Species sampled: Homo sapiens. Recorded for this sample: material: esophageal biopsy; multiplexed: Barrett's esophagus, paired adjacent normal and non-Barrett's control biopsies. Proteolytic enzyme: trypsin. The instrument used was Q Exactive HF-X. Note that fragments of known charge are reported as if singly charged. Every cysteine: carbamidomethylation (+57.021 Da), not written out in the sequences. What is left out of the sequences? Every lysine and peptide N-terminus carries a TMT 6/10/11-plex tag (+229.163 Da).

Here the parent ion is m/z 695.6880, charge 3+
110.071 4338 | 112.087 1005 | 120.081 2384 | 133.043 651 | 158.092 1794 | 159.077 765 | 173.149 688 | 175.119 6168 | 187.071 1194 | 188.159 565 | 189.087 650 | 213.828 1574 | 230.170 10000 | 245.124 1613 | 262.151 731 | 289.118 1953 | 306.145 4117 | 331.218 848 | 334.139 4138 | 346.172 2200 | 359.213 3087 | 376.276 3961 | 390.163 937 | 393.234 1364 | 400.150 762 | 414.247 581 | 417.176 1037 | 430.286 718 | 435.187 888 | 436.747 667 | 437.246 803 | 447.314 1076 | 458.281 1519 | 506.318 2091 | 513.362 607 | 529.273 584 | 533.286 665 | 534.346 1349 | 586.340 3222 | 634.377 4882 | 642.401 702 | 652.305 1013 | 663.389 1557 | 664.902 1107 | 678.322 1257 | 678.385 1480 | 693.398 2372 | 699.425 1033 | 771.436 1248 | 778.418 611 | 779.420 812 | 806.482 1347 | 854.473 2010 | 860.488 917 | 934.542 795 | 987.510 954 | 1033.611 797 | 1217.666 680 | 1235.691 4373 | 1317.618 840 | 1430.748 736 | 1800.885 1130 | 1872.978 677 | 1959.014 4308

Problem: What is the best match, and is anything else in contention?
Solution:
1. YIQHTCFQDESAK (confidence 99%)

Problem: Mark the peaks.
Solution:
imm H	110.071
imm F	120.081
imm C(cam)	133.043
cleaved tag	230.170
y1	376.276
b1	393.234
y2-NH3	430.286
b5++	436.747
y2	447.314
b2	506.318
y3	534.346
b3	634.377
y4	663.389
b4	771.436
y5	778.418
b5-H2O	854.473

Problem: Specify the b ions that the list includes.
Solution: b1, b2, b3, b4 and b5.

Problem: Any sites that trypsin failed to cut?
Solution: No.

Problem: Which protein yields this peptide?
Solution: Plakophilin-1 (PKP1, Q13835), residues 268 to 280.